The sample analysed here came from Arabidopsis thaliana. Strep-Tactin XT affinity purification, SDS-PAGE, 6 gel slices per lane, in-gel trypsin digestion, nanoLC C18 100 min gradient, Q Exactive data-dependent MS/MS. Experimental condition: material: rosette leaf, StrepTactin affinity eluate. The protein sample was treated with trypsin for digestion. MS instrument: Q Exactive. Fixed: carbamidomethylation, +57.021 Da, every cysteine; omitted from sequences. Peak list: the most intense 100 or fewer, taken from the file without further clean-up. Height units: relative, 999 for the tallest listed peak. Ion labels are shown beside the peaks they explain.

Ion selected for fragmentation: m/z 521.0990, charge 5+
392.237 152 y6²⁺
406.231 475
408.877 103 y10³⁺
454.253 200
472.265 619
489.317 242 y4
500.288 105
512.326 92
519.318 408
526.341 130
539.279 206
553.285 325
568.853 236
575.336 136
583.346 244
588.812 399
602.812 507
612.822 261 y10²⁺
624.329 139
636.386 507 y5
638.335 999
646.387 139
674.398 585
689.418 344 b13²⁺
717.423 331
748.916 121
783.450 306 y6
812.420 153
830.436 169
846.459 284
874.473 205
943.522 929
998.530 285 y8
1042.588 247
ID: LVGQIAKRQAVVNPENTFFSVKR [0.60]; other [0.40]
Measured neutral mass: 2600.459 Da